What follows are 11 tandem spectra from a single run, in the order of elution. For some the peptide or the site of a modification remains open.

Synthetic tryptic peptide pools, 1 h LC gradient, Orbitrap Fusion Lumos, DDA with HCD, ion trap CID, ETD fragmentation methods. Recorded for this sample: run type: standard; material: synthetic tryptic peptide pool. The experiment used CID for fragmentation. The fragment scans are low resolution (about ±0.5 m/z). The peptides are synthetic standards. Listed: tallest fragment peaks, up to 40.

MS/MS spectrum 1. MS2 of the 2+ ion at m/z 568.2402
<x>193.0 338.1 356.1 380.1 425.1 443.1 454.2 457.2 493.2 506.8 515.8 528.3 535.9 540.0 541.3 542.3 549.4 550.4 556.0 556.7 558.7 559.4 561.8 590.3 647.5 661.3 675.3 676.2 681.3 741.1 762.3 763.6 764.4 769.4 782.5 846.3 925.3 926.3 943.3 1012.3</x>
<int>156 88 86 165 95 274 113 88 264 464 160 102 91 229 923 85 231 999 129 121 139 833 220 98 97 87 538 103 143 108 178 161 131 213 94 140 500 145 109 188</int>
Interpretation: EC[+57.0215]GKAFSYSS
Certainty: high, 99%
Other contenders: none in contention
Modified residues: carbamidomethylation on C2 | Cleavages seen: 7 of 9 | Precursor neutral mass: 1134.466 Da | Cleavage: one end was not made by the enzyme
Peaks accounted for: 193.0 [y2] | 356.1 [y3] | 425.1 [y4-H2O] | 443.1 [y4] | 457.2 [b4-H2O] | 515.8 [b9^2+] | 528.3 [b5-H2O] | 559.4 [precursor-H2O^2+] | 590.3 [y5] | 661.3 [y6] | 675.3 [b6-H2O] | 762.3 [b7-H2O] | 846.3 [y8] | 925.3 [b8-H2O] | 943.3 [b8] | 1012.3 [b9-H2O]

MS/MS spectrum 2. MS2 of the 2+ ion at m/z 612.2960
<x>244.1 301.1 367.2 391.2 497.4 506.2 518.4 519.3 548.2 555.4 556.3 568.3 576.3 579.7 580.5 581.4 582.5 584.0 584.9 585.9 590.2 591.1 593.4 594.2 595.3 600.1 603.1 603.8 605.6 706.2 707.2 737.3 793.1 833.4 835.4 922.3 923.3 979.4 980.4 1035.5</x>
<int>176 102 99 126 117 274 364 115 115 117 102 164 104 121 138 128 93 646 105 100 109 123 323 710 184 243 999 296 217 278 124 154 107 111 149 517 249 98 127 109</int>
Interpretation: TSISESLDM[+15.9949]PK
Certainty: high, 99%
Other contenders: none in contention
Modified residues: oxidation on M9 | Cleavages seen: 7 of 10 | Precursor neutral mass: 1222.577 Da | Cleavage: one end was not made by the enzyme
Peaks accounted for: 244.1 [y2] | 391.2 [y3] | 506.2 [y4] | 518.4 [y9^2+] | 603.1 [precursor-H2O^2+] | 706.2 [y6] | 707.2 [y6 isotope] | 833.4 [b8] | 835.4 [y7] | 922.3 [y8] | 923.3 [y8 isotope] | 980.4 [b9] | 1035.5 [y9]

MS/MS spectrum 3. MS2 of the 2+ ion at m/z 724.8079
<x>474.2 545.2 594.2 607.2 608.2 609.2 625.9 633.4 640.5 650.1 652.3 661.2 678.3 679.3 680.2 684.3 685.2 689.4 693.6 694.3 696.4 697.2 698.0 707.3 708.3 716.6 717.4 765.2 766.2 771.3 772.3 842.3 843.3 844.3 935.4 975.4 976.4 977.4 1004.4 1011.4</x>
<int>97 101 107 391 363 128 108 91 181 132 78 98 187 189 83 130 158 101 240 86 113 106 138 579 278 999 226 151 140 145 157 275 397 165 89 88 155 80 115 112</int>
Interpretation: GAGQC[+57.0215]PLSAPAGTM[+15.9949]D
Certainty: medium, 70%
Other contenders: none in contention
Precursor neutral mass: 1447.601 Da
Peaks accounted for: 474.2 [b5] | 607.2 [y6] | 678.3 [y7] | 684.3 [b7] | 716.6 [precursor-NH3^2+] | 765.2 [y8] | 771.3 [b8] | 842.3 [b9] | 975.4 [y10]

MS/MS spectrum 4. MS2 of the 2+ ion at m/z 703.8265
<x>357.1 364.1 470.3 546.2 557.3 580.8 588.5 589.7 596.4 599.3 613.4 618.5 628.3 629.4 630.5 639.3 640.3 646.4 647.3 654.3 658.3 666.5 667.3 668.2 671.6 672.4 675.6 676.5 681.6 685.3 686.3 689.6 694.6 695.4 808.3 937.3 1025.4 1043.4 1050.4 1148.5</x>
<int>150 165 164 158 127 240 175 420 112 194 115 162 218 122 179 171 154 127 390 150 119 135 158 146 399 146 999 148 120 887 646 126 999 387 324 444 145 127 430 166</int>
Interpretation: DLQLEDDTIGC[+57.0215]K
Certainty: high, 99%
Other contenders: none in contention
Modified residues: carbamidomethylation on C11 | Cleavages seen: 6 of 11 | Precursor neutral mass: 1405.638 Da | Cleavage: one end was not made by the enzyme
Peaks accounted for: 357.1 [b3] | 364.1 [y3] | 470.3 [b4] | 580.8 [y10-H2O^2+] | 589.7 [y10^2+] | 599.3 [b5] | 646.4 [y11^2+] | 694.6 [precursor-H2O^2+] | 808.3 [y7] | 937.3 [y8] | 1025.4 [b9-H2O] | 1043.4 [b9] | 1050.4 [y9]

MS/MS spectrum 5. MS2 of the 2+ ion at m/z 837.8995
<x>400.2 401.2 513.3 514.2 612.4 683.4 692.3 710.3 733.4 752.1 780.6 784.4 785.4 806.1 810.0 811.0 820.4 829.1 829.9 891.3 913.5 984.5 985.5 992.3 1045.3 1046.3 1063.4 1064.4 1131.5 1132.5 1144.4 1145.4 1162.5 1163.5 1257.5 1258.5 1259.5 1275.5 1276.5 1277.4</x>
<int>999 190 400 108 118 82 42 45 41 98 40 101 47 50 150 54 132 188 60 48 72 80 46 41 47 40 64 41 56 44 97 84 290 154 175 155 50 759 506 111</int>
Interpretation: N[+0.9840]GPNC[+57.0215]FAETAVIPAGR
Certainty: fairly high, 85%
Other contenders: NGPN[+0.9840]C[+57.0215]FAETAVIPAGR [very low, 10%]
The doubt is over which residue is modified.
Modified residues: deamidation on N1 and carbamidomethylation on C5 | Cleavages seen: 10 of 15 | Precursor neutral mass: 1673.784 Da
Peaks accounted for (top candidate): 400.2 [y4] | 401.2 [y4 isotope] | 513.3 [y5] | 514.2 [y5 isotope] | 612.4 [y6] | 683.4 [y7] | 752.1 [y14^2+] | 780.6 [y15^2+] | 784.4 [y8] | 785.4 [y8 isotope] | 829.1 [precursor-H2O^2+] | 891.3 [b8] | 913.5 [y9] | 984.5 [y10] | 985.5 [y10 isotope] | 992.3 [b9] | 1045.3 [b10-H2O] | 1063.4 [b10] | 1064.4 [b10 isotope] | 1131.5 [y11] | 1132.5 [y11 isotope] | 1144.4 [b11-H2O] | 1162.5 [b11] | 1163.5 [b11 isotope] | 1257.5 [b12-H2O] | 1275.5 [b12] | 1276.5 [b12 isotope]

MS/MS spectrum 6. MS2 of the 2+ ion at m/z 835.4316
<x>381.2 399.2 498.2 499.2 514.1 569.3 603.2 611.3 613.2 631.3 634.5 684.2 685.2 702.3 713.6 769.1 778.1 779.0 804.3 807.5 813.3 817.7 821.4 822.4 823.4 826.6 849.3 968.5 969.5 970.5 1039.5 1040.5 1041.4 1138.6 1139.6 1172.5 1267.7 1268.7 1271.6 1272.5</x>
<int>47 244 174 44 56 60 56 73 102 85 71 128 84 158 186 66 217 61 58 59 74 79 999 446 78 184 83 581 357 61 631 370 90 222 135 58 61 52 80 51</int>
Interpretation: DEGTEVAFPLLVSHR
Certainty: high, 99%
Other contenders: none in contention
Modified residues: none | Cleavages seen: 10 of 14 | Precursor neutral mass: 1668.849 Da | Cleavage: one end was not made by the enzyme
Peaks accounted for: 381.2 [y3-H2O] | 399.2 [y3] | 498.2 [y4] | 499.2 [y4 isotope] | 514.1 [b5-H2O] | 603.2 [a6] | 611.3 [y5] | 613.2 [b6-H2O] | 631.3 [b6] | 634.5 [y11^2+] | 684.2 [b7-H2O] | 702.3 [b7] | 713.6 [y13^2+] | 778.1 [y14^2+] | 804.3 [y7-NH3] | 821.4 [y7] | 822.4 [y7 isotope] | 826.6 [precursor-H2O^2+] | 849.3 [b8] | 968.5 [y8] | 969.5 [y8 isotope] | 1039.5 [y9] | 1040.5 [y9 isotope] | 1138.6 [y10] | 1139.6 [y10 isotope] | 1172.5 [b11] | 1267.7 [y11] | 1268.7 [y11 isotope] | 1271.6 [b12] | 1272.5 [b12 isotope]

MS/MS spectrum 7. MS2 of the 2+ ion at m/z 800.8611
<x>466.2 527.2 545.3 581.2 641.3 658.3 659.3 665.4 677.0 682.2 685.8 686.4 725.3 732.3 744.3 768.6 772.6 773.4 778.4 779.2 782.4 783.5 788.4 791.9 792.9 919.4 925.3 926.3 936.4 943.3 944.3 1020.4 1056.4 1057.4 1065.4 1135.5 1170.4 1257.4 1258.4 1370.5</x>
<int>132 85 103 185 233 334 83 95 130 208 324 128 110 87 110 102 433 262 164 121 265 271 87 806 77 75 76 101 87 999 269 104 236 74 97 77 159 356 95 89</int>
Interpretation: MVISNIFNTDYHM[+15.9949]
Certainty: high, 99%
Other contenders: none in contention
Modified residues: oxidation on M13 | Cleavages seen: 8 of 12 | Precursor neutral mass: 1599.708 Da | Cleavage: one end was not made by the enzyme
Peaks accounted for: 466.2 [y3] | 527.2 [b5-H2O] | 545.3 [b5] | 581.2 [y4] | 641.3 [b6-NH3] | 658.3 [b6] | 659.3 [b6 isotope] | 682.2 [y5] | 685.8 [y11^2+] | 788.4 [b7-NH3] | 791.9 [precursor-H2O^2+] | 919.4 [b8] | 925.3 [y7-H2O] | 926.3 [y7-NH3] | 943.3 [y7] | 944.3 [y7 isotope] | 1020.4 [b9] | 1056.4 [y8] | 1057.4 [y8 isotope] | 1135.5 [b10] | 1170.4 [y9] | 1257.4 [y10] | 1258.4 [y10 isotope] | 1370.5 [y11]

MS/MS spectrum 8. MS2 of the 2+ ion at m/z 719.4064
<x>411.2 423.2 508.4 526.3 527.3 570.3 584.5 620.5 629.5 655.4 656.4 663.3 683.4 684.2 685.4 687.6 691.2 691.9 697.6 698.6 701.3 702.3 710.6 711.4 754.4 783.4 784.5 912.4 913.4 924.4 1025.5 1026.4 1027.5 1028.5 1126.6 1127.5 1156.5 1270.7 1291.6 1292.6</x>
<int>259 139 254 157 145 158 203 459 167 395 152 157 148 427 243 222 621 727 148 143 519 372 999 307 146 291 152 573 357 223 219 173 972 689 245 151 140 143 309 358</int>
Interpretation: VVLTLEVNM[+15.9949]YIK
Certainty: high, 99%
Other contenders: none in contention
Modified residues: oxidation on M9 | Cleavages seen: 9 of 11 | Precursor neutral mass: 1436.798 Da | Cleavage: one end was not made by the enzyme
Peaks accounted for: 423.2 [y3] | 508.4 [b5-H2O] | 526.3 [b5] | 570.3 [y4] | 620.5 [y10^2+] | 655.4 [b6] | 656.4 [b6 isotope] | 684.2 [y5] | 685.4 [y5 isotope] | 710.6 [precursor-H2O^2+] | 754.4 [b7] | 783.4 [y6] | 784.5 [y6 isotope] | 912.4 [y7] | 913.4 [y7 isotope] | 1025.5 [y8] | 1026.4 [y8 isotope] | 1126.6 [y9] | 1127.5 [y9 isotope] | 1291.6 [b11]

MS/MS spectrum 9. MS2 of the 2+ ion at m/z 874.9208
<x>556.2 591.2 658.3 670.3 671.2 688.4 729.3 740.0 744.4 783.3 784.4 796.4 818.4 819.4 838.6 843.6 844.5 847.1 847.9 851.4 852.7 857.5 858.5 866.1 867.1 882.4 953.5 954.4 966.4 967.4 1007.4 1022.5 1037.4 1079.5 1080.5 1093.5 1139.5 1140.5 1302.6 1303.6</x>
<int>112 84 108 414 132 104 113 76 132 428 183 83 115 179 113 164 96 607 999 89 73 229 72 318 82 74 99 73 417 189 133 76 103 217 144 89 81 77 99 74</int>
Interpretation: DAFIYDAAVLNYM[+15.9949]AR
Certainty: high, 99%
Other contenders: none in contention
Modified residues: oxidation on M13 | Cleavages seen: 7 of 14 | Precursor neutral mass: 1747.827 Da | Cleavage: one end was not made by the enzyme
Peaks accounted for: 556.2 [y4] | 670.3 [y5] | 671.2 [y5 isotope] | 783.3 [y6] | 784.4 [y6 isotope] | 796.4 [b7] | 866.1 [precursor-H2O^2+] | 882.4 [y7] | 953.5 [y8] | 954.4 [y8 isotope] | 966.4 [b9] | 967.4 [b9 isotope] | 1079.5 [b10] | 1080.5 [b10 isotope] | 1139.5 [y10] | 1302.6 [y11] | 1303.6 [y11 isotope]

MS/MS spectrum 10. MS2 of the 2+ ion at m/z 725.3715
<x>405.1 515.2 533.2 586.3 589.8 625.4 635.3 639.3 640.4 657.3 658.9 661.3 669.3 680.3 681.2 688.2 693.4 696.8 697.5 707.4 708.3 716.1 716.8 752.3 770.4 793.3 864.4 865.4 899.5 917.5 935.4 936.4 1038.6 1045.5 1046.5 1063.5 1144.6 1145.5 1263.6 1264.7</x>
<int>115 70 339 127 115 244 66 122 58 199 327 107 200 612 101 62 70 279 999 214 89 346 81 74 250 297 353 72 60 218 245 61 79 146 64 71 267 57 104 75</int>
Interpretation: ISWQAAIFKVGDD
Certainty: high, 99%
Other contenders: none in contention
Modified residues: none | Cleavages seen: 10 of 12 | Precursor neutral mass: 1448.728 Da | Cleavage: one end was not made by the enzyme
Peaks accounted for: 405.1 [y4] | 515.2 [b4] | 533.2 [y5] | 586.3 [b5] | 625.4 [y11^2+] | 639.3 [b6-H2O] | 657.3 [b6] | 658.9 [b12^2+] | 680.3 [y6] | 681.2 [y6 isotope] | 716.1 [precursor-H2O^2+] | 752.3 [b7-H2O] | 770.4 [b7] | 793.3 [y7] | 864.4 [y8] | 865.4 [y8 isotope] | 899.5 [b8-H2O] | 917.5 [b8] | 935.4 [y9] | 936.4 [y9 isotope] | 1045.5 [b9] | 1063.5 [y10] | 1144.6 [b10] | 1145.5 [b10 isotope]

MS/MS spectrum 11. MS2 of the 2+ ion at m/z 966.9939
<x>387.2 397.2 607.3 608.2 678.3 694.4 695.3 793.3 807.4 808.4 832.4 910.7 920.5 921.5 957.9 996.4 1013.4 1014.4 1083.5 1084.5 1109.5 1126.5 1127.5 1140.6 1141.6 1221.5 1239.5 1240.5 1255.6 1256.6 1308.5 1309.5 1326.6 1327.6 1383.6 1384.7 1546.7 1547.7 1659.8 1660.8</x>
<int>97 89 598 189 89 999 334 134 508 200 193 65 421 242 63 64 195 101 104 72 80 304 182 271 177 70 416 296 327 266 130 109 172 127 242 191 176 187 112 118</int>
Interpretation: IC[+57.0215]LYQN[+0.9840]GYILSPLSYK
Certainty: high, 98%
Other contenders: none in contention
Modified residues: carbamidomethylation on C2 and deamidation on N6 | Cleavages seen: 12 of 15 | Precursor neutral mass: 1931.973 Da
Peaks accounted for: 387.2 [b3] | 397.2 [y3] | 607.3 [y5] | 608.2 [y5 isotope] | 678.3 [b5] | 694.4 [y6] | 695.3 [y6 isotope] | 793.3 [b6] | 807.4 [y7] | 808.4 [y7 isotope] | 832.4 [b7-H2O] | 910.7 [y15^2+] | 920.5 [y8] | 921.5 [y8 isotope] | 957.9 [precursor-H2O^2+] | 996.4 [b8-NH3] | 1013.4 [b8] | 1014.4 [b8 isotope] | 1083.5 [y9] | 1084.5 [y9 isotope] | 1109.5 [b9-NH3] | 1126.5 [b9] | 1127.5 [b9 isotope] | 1140.6 [y10] | 1141.6 [y10 isotope] | 1221.5 [b10-H2O] | 1239.5 [b10] | 1240.5 [b10 isotope] | 1255.6 [y11] | 1256.6 [y11 isotope] | 1308.5 [b11-H2O] | 1326.6 [b11] | 1327.6 [b11 isotope] | 1383.6 [y12] | 1384.7 [y12 isotope] | 1546.7 [y13] | 1547.7 [y13 isotope] | 1659.8 [y14] | 1660.8 [y14 isotope]